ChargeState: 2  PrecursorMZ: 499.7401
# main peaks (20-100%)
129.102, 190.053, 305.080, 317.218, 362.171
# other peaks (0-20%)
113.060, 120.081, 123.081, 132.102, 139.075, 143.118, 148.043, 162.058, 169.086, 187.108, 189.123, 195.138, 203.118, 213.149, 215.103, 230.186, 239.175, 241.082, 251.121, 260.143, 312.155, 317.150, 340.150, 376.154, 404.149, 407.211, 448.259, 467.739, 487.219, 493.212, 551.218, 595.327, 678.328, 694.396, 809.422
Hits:
- (ac)-M(ox)DVFMKGL (confidence 0.99)
Modifications: acetylation on the N-terminus and oxidation on M1
Molecular formula: C44H71N9O13S2
Backbone bonds with an ion: 7 of 7
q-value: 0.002
Neutral mass: 997.466 Da
Peak labels:
120.081 → immonium F
132.102 → y1
162.058 → a1
187.108 → internal DV-CO
189.123 → y2
190.053 → b1
215.103 → internal DV
241.082 → b2-CH4SO
260.143 → internal MK
305.080 → b2
317.218 → y3
340.150 → b3-CH4SO
362.171 → internal DVF
376.154 → a3
404.149 → b3
407.211 → internal FMK
448.259 → y4
467.739 → precursor-CH4SO^2
487.219 → b4-CH4SO
493.212 → internal DVFM
551.218 → b4
595.327 → y5
694.396 → y6
809.422 → y7

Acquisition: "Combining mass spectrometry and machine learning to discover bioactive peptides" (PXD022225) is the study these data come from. The sample analysed here came from Mus musculus. Prep note: protease digestion skipped. Ion dissociation was performed by HCD.